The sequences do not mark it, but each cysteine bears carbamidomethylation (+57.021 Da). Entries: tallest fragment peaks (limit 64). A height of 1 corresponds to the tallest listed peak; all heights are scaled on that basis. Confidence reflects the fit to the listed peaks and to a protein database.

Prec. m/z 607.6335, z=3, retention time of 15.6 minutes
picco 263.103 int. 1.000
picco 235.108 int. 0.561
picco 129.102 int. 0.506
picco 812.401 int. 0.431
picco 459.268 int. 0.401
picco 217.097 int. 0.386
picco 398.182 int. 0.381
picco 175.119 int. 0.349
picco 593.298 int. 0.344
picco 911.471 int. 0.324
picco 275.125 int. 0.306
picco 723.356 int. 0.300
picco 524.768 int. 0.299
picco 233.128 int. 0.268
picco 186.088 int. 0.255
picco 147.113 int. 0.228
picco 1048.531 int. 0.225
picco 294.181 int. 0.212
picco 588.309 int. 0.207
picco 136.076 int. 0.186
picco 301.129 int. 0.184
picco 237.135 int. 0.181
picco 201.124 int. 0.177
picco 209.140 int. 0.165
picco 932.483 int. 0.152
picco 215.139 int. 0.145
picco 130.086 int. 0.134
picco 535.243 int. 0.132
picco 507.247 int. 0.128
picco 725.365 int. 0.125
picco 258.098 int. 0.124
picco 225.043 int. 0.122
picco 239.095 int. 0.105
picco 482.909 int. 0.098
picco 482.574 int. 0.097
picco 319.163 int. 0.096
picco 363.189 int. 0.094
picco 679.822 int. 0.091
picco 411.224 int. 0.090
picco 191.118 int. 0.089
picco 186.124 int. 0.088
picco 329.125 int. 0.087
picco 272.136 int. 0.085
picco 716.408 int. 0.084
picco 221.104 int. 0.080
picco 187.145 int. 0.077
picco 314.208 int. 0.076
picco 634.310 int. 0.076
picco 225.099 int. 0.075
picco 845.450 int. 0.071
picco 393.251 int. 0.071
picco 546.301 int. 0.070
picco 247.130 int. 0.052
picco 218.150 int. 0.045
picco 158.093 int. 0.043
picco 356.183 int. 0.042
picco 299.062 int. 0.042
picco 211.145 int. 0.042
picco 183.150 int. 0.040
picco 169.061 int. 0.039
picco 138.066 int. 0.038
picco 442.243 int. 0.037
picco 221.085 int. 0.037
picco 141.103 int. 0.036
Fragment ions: Y immonium (136.076), y1-NH3 (158.093), y1 (175.119), int. IP-CO (183.150), int. HV-CO (209.140), int. IP (211.145), int. SH (225.099), a2 (235.108), int. HV (237.135), int. HH-CO (247.130), b2 (263.103), y2-NH3 (272.136), int. HH (275.125), int. YH (301.129), y6 2+ (363.189), int. PYH (398.182), y4-NH3 (442.243), y4 (459.268), y12 3+ (482.574), y12 3+ iso1 (482.909), y9 2+ (524.768), int. PYHH (535.243), y5 (588.309), y10 2+ (593.298), int. PYHHV (634.310), y12 2+ (723.356), y6 (725.365), y7 (812.401), y8 (911.471), y9 (1048.531)
Candidate: FDIPYHHVSHEGLNR
Confidence: 99%
PTMs: none
Mass error: +1.8 ppm
Bonds covered: 10 of 14
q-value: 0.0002
Protein's organism: Vibrio anguillarum
Measured neutral mass: 1819.879 Da

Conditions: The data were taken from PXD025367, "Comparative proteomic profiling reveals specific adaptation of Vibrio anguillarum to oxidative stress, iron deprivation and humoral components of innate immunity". The sample under study is from Vibrio anguillarum. enzyme=trypsin. The instrument in this experiment was Q Exactive; ions were fragmented by HCD.